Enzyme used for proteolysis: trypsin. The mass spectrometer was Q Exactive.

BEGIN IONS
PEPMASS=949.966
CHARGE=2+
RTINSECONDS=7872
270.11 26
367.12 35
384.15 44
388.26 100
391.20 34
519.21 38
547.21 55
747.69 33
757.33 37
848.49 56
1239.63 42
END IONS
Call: PGDNYLNYNPSYIAAVK
Chance of being right: 90%
Formula: C87H127N21O27
Bond coverage: 6 of 16
Identified fragments:
b3 270.11
b4-NH3 367.12
b4 384.15
y4 388.26
internal-NYL 391.20
b5 547.21
y8 848.49
y11 1239.63